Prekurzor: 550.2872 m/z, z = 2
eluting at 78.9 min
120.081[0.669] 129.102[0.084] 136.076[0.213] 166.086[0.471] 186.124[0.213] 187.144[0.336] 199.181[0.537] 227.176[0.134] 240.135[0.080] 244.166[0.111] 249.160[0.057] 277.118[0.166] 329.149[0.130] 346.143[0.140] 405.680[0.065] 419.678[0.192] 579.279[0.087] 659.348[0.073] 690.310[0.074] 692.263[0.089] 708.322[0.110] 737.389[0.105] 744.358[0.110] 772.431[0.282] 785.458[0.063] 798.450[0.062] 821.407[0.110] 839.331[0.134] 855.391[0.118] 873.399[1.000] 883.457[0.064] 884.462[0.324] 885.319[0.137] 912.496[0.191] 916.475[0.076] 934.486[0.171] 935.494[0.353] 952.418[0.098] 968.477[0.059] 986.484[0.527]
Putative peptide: ILEKSFSEF (confidence 99%)
Calculated mass: 1098.5597 Da | Bonds covered: 4 of 8 | Species: Homo sapiens | Stretches of unproven order: K4-E8
Peaks accounted for:
- 166.086: y1
- 744.358: y6
- 873.399: y7
- 986.484: y8
- 227.176: b2
- 934.486: b8
- 277.118: y2-H2O
- 855.391: y7-H2O
- 968.477: y8-H2O
- 916.475: b8-H2O
- 199.181: a2
- 120.081: imm. F
Probably mixed in: STNTRVLYF (2+, m/z 550.79): y2 329.149, b6 659.348, b7 772.431, y6 798.450, y7 912.496, b8 935.494

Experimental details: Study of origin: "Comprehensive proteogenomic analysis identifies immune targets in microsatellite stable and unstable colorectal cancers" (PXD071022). Taxonomy: Homo sapiens. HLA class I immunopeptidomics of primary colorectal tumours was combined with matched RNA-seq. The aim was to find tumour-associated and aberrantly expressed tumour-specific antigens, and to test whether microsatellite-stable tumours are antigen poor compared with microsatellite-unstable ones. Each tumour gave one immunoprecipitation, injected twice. Protease: none. Instrument used: Orbitrap Ascend.